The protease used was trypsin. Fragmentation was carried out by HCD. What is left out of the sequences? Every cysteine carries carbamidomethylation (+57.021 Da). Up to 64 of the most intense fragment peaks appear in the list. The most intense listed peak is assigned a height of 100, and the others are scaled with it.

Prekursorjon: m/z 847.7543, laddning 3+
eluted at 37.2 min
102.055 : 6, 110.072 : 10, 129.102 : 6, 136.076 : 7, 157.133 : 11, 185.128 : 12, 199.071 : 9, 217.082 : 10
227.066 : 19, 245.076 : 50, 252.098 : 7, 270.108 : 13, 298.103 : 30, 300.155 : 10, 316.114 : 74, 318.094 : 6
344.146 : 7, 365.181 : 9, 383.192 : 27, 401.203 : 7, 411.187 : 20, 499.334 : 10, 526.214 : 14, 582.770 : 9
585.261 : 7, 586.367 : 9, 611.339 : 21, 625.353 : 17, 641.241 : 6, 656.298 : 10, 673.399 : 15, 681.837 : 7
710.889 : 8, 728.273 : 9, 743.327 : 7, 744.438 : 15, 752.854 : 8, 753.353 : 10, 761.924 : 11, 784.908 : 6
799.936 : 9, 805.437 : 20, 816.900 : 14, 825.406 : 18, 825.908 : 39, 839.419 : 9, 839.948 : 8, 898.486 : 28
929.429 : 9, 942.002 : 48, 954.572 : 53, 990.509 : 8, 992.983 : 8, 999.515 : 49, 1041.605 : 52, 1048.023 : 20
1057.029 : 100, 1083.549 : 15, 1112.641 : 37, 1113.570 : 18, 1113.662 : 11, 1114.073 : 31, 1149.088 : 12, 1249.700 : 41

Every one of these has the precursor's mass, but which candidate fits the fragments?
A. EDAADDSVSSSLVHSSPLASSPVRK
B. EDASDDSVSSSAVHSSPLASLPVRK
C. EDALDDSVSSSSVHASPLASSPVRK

C = EDALDDSVSSSSVHASPLASSPVRK. For the b and y ions, the match counts are 10 for A, 5 for B and 19 for C.

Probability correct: 99%
Annotation: 499.334: y4+; 586.367: y5+; 673.399: y6+; 744.438: y7+; 954.572: y9+; 1041.605: y10+; 1112.641: y11+; 1249.700: y12+; 625.353: y12++; 761.924: y15++; 805.437: y16++; 898.486: y18++; 942.002: y19++; 999.515: y20++; 1057.029: y21++; 1113.570: y22++; 1149.088: y23++; 245.076: b2+; 316.114: b3+; 129.102: y1-H2O+; 839.948: y17-H2O++; 990.509: y20-H2O++; 1048.023: y21-H2O++; 227.066: b2-H2O+; 298.103: b3-H2O+; 411.187: b4-H2O+; 526.214: b5-H2O+; 641.241: b6-H2O+; 728.273: b7-H2O+; 102.055: a1+; 217.082: a2+; 157.133: internal-AL-CO; 185.128: internal-AL; 300.155: internal-DAL; 318.094: internal-DDS; 344.146: internal-LDD; 110.072: immonium H; 1114.073: y22++ iso1